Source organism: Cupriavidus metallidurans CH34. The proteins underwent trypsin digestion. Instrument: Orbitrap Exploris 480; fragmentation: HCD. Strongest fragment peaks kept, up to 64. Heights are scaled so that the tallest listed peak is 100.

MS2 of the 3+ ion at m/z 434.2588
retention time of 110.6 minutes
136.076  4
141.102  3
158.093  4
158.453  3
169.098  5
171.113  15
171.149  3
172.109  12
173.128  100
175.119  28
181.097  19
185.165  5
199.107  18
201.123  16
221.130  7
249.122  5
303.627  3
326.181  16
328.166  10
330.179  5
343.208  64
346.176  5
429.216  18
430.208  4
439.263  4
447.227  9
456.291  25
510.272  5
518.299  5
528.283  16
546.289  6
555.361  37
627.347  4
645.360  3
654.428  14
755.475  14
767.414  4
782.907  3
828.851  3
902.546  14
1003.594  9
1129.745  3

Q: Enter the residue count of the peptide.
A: 12 residues long.

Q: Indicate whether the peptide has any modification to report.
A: None.

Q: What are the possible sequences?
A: SIPTFTVVIPAR
Posterior probability: 99%

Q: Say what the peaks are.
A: 173.128 (a2) | 343.208 (y3) | 555.361 (y5) | 175.119 (y1) | 456.291 (y4) | 181.097 (internal PT-H2O) | 199.107 (internal PT) | 326.181 (y3-NH3) | 201.123 (b2) | 528.283 (b5-H2O) | 171.113 (internal PT-CO) | 755.475 (y7) | 654.428 (y6) | 902.546 (y8) | 172.109 (y3(2+)) | 328.166 (internal PTF-H2O) | 1003.594 (y9) | 221.130 (internal TF-CO) | 546.289 (b5) | 249.122 (internal TF) | 346.176 (internal PTF) | 169.098 (internal PA) | 518.299 (a5) | 158.093 (y1-NH3) | 439.263 (y4-NH3) | 645.360 (internal PTFTVV) | 141.102 (internal PA-CO)

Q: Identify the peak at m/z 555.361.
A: Ion y5 is the peak at m/z 555.361: the last 5 residues (VIPAR), charge 1+.